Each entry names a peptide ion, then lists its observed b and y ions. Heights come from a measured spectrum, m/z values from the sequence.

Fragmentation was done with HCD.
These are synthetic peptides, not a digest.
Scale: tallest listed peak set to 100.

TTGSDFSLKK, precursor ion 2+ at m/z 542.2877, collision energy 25
147.113 [11.0] (y1)
203.103 [62.0] (b2)
260.124 [1.0] (b3)
275.208 [6.0] (y2)
347.156 [2.0] (b4)
388.292 [2.0] (y3)
441.240 [33.0] (y8^2)
462.183 [7.0] (b5)
475.324 [5.0] (y4)
491.764 [46.0] (y9^2)
622.392 [13.0] (y5)
737.419 [7.0] (y6)
809.368 [1.0] (b8)
824.451 [9.0] (y7)
881.473 [100.0] (y8)
937.463 [2.0] (b9)
982.520 [7.0] (y9)

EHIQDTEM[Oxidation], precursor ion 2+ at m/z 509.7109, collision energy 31
166.053 [100.0] (y1)
267.109 [48.0] (b2)
295.096 [5.0] (y2)
362.667 [2.0] (b6^2)
380.193 [37.0] (b3)
396.144 [2.0] (y3)
508.251 [9.0] (b4)
511.170 [2.0] (y4)
623.278 [16.0] (b5)
724.326 [10.0] (b6)
853.369 [13.0] (b7)

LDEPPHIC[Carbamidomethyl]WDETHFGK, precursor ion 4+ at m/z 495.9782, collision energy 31
147.113 [7.0] (y1)
204.134 [15.0] (y2)
229.118 [33.0] (b2)
244.634 [7.0] (y4^2)
295.158 [7.0] (y5^2)
351.203 [31.0] (y3)
358.161 [1.0] (b3)
359.680 [2.0] (y6^2)
417.193 [2.0] (y7^2)
477.215 [5.0] (y11^3)
488.262 [15.0] (y4)
509.566 [19.0] (y12^3)
510.233 [9.0] (y8^2)
541.917 [53.0] (y13^3)
589.309 [21.0] (y5)
590.248 [8.0] (y9^2)
623.274 [4.0] (y15^3)
646.790 [6.0] (y10^2)
689.325 [2.0] (b6)
715.320 [30.0] (y11^2)
718.352 [23.0] (y6)
763.846 [47.0] (y12^2)
812.372 [100.0] (y13^2)
833.379 [26.0] (y7)
1019.458 [13.0] (y8)
1179.489 [11.0] (y9)
1292.573 [7.0] (y10)

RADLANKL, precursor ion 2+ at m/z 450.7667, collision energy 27
132.102 [7.0] (y1)
260.197 [21.0] (y2)
264.150 [2.0] (b5^2)
343.172 [20.0] (b3)
374.240 [5.0] (y3)
385.219 [8.0] (b7^2)
445.277 [3.0] (y4)
456.257 [27.0] (b4)
527.294 [95.0] (b5)
558.361 [7.0] (y5)
641.337 [100.0] (b6)
769.432 [17.0] (b7)

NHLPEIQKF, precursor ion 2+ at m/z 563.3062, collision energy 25
166.086 [12.0] (y1)
252.109 [73.0] (b2)
294.181 [28.0] (y2)
352.690 [1.0] (b6^2)
365.193 [76.0] (b3)
416.719 [3.0] (b7^2)
422.240 [8.0] (y3)
480.767 [6.0] (b8^2)
506.285 [14.0] (y8^2)
535.324 [7.0] (y4)
591.289 [12.0] (b5)
664.366 [2.0] (y5)
704.373 [20.0] (b6)
761.419 [100.0] (y6)
832.431 [51.0] (b7)
874.503 [42.0] (y7)
960.526 [3.0] (b8)

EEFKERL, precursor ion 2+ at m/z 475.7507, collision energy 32
132.102 [8.0] (y1)
259.092 [26.0] (b2)
273.174 [10.0] (y4^2)
288.203 [21.0] (y2)
346.708 [55.0] (y5^2)
410.203 [87.0] (b6^2)
411.229 [8.0] (y6^2)
417.246 [79.0] (y3)
545.341 [85.0] (y4)
692.409 [100.0] (y5)
819.400 [7.0] (b6)
821.452 [12.0] (y6)

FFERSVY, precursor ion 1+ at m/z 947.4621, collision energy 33
295.144 [58.0] (b2)
424.187 [29.0] (b3)
524.283 [75.0] (y4)
580.288 [100.0] (b4)
653.325 [16.0] (y5)
667.320 [50.0] (b5)
766.388 [43.0] (b6)

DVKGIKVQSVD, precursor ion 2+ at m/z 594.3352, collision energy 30
134.045 [6.0] (y1)
215.103 [21.0] (b2)
233.113 [15.0] (y2)
320.145 [9.0] (y3)
343.198 [4.0] (b3)
370.737 [2.0] (b7^2)
400.219 [14.0] (b4)
434.766 [5.0] (b8^2)
448.204 [8.0] (y4)
478.282 [19.0] (b9^2)
487.287 [100.0] (y9^2)
513.303 [37.0] (b5)
527.816 [20.0] (b10^2)
536.822 [39.0] (y10^2)
547.272 [4.0] (y5)
641.398 [9.0] (b6)
675.367 [22.0] (y6)
740.466 [12.0] (b7)
788.451 [10.0] (y7)
845.473 [77.0] (y8)
868.525 [19.0] (b8)
955.557 [13.0] (b9)
973.568 [27.0] (y9)
1054.625 [2.0] (b10)

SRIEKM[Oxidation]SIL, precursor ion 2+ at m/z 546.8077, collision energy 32
132.102 [12.2] (y1)
244.140 [14.6] (b2)
245.186 [19.5] (y2)
307.685 [2.4] (b5^2)
357.224 [9.8] (b3)
381.202 [19.5] (b6^2)
424.718 [70.8] (b7^2)
481.260 [48.8] (b8^2)
486.267 [73.2] (b4)
503.292 [26.8] (y8^2)
607.348 [2.4] (y5)
614.362 [100.0] (b5)
761.397 [36.6] (b6)
848.429 [19.5] (b7)
961.514 [4.9] (b8)